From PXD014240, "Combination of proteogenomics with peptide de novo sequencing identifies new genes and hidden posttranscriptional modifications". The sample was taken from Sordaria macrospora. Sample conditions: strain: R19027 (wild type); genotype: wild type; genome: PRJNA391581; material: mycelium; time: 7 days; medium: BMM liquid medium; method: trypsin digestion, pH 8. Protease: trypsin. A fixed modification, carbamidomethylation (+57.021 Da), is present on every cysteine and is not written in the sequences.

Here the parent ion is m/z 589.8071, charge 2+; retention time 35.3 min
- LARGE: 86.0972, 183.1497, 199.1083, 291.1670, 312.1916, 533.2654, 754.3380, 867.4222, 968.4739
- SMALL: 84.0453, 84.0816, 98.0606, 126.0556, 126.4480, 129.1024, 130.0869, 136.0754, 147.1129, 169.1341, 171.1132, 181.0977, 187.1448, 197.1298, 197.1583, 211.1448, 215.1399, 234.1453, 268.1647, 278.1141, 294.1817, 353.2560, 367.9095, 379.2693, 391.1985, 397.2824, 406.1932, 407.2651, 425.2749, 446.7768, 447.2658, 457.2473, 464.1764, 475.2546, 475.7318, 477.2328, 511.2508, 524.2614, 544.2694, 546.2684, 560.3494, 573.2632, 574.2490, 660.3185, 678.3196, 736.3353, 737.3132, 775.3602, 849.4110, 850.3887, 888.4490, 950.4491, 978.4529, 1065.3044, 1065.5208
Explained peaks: 147.1129 [y1 +K]; 234.1453 [y2 +S]; 291.1670 [y3 +G]; 406.1932 [y4 +D]; 477.2328 [y5 +A]; 754.3380 [y7 +YN]; 867.4222 [y8 +L]; 968.4739 [y9 +T]; 1065.5208 [y10 +P]; 533.2654 [y10++]; 211.1448 [b2 +LP]; 312.1916 [b3 +T]; 425.2749 [b4 +L]; 888.4490 [b8]; 129.1024 [y1-H2O]; 130.0869 [y1-NH3]; 573.2632 [y6-H2O]; 574.2490 [y6-NH3]; 736.3353 [y7-H2O]; 737.3132 [y7-NH3]; 849.4110 [y8-H2O]; 850.3887 [y8-NH3]; 475.7318 [y9-H2O++]; 524.2614 [y10-H2O++]; 294.1817 [b3-H2O]; 407.2651 [b4-H2O]; 183.1497 [a2]; 397.2824 [a4]; 171.1132 [int. PT-CO]; 181.0977 [int. PT-H2O]; 187.1448 [int. TL-CO]; 197.1298 [int. TL-H2O]; 199.1083 [int. PT]; 215.1399 [int. TL]; 278.1141 [int. YN]; 391.1985 [int. LYN]; 464.1764 [int. YNAD]; 475.2546 [int. PTLY]; 84.0816 [imm K-NH3]; 86.0972 [imm L/I]; 136.0754 [imm Y]
Hits:
  LPTLYNADGSK | 99%
Chemical formula: C52H83N13O18 | Theoretical neutral mass: 1177.5979 Da | Precursor error: +1.5 ppm | Backbone bonds with an ion: 9 of 10 | Species: Sordaria macrospora